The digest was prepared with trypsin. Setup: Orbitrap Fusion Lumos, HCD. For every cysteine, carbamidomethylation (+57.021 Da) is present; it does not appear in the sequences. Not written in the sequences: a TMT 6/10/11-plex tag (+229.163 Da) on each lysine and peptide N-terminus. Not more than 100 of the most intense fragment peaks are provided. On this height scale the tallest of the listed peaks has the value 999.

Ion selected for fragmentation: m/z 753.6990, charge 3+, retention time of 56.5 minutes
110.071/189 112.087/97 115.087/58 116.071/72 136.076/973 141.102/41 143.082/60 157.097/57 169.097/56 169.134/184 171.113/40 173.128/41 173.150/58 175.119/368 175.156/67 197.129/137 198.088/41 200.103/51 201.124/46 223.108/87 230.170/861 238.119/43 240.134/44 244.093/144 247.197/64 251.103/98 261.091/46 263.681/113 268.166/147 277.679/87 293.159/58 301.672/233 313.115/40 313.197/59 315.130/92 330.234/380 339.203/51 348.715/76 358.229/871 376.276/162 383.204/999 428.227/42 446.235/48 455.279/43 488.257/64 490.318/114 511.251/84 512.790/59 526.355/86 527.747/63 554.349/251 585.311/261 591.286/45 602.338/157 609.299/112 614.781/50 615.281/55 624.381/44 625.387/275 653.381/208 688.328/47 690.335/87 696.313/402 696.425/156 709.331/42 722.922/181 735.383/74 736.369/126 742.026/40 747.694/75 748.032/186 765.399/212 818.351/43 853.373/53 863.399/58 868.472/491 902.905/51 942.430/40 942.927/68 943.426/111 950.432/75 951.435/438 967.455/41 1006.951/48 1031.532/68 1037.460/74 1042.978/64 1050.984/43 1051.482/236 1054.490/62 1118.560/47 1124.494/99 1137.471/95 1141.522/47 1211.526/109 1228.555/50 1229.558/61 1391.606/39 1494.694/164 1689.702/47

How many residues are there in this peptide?
Its length is 19 residues.

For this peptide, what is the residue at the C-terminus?
R (arginine).

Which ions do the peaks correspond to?
175.119 = y1, 602.338 = y5, 301.672 = y5++, 765.399 = y6, 383.204 = y6++, 967.455 = y8, 1054.490 = y9, 527.747 = y9++, 1141.522 = y10, 1228.555 = y11, 614.781 = y11++, 1391.606 = y12, 696.313 = y12++, 853.373 = y16++, 902.905 = y17++, 951.435 = y18++, 358.229 = b1, 455.279 = b2, 554.349 = b3, 625.387 = b4, 696.425 = b5, 868.472 = b7, 1031.532 = b8, 1118.560 = b9, 1494.694 = b13, 488.257 = y4-NH3, 585.311 = y5-NH3, 293.159 = y5-NH3++, 863.399 = y7-NH3, 950.432 = y8-NH3, 1037.460 = y9-NH3, 1124.494 = y10-NH3, 1211.526 = y11-NH3, 942.430 = y18-H2O++, 942.927 = y18-NH3++, 330.234 = a1, 526.355 = a3, 747.694 = parent-H2O+++, 115.087 = int. AA-CO, 143.082 = int. AA, 169.134 = int. PV-CO, 171.113 = int. VA, 197.129 = int. PV, 200.103 = int. AAG, 223.108 = int. YS-CO, 244.093 = int. AGD, 251.103 = int. YS, 268.166 = int. PVA, 315.130 = int. AAGD, 339.203 = int. PVAA, 428.227 = int. PSSR, 511.251 = int. PVAAGD, 112.087 = Imm-R-NH3, 136.076 = Imm-Y, 230.170 = cleaved tag, 615.281 = y11++ M+1, 748.032 = parent-H2O+++ M+1, 943.426 = y18-NH3++ M+1, 1229.558 = y11 M+1

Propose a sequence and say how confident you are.
  QPVAAGDYSSSSDYPSSRR - confident

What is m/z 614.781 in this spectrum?
m/z 614.781 is assigned as y11++, that is, the last 11 residues (SSSSDYPSSRR), charge 2+.

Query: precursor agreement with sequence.
m/z calculated: 753.6995. Resulting error: -0.7 ppm.

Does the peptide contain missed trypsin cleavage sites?
1 missed: after R18.